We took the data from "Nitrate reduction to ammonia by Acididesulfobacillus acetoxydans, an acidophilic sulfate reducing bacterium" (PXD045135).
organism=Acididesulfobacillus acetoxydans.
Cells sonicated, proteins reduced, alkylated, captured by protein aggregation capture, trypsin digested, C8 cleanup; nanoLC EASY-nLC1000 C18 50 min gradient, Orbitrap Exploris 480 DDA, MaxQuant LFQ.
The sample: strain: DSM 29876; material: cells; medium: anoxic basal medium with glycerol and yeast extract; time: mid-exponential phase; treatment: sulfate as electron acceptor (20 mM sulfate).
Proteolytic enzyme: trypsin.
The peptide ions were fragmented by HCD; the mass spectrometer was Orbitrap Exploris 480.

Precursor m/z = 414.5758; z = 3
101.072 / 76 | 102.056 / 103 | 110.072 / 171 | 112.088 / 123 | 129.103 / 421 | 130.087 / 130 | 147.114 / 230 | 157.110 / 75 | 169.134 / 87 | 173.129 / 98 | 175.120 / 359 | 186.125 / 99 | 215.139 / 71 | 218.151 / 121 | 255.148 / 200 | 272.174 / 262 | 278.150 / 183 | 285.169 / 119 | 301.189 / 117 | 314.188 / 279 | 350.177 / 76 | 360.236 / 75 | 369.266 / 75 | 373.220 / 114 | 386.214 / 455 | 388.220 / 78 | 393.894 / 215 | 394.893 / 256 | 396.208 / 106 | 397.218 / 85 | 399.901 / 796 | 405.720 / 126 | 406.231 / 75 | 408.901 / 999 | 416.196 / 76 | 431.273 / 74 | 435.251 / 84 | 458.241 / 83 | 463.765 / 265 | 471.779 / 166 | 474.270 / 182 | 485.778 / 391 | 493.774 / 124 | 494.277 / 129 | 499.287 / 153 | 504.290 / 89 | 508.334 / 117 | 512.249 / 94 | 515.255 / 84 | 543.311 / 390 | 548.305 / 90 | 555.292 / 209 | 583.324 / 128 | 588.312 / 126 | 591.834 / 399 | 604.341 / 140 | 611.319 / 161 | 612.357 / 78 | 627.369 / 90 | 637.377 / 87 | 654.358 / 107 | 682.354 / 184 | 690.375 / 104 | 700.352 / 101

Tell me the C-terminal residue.
Arginine, R.

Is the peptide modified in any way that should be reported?
No reportable modification.

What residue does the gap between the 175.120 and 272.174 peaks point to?
The observed gap, 97.054, agrees with the residue mass of proline (P), 97.053.

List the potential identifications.
RVIRENTTPR [99%]

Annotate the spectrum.
- immonium E, 102.056
- immonium R-NH3, 112.088
- y1-H2O, 157.110
- y1, 175.120
- y2-NH3, 255.148
- y2, 272.174
- y6-H2O 2+, 350.177
- b3, 369.266
- y3, 373.220
- p-NH3 3+, 408.901
- b7 2+, 435.251
- y4, 474.270
- b8 2+, 485.778
- y8 2+, 493.774
- y8 2+ M+1, 494.277
- b4-NH3, 508.334
- y9 2+, 543.311
- y5, 588.312
- b5-NH3, 637.377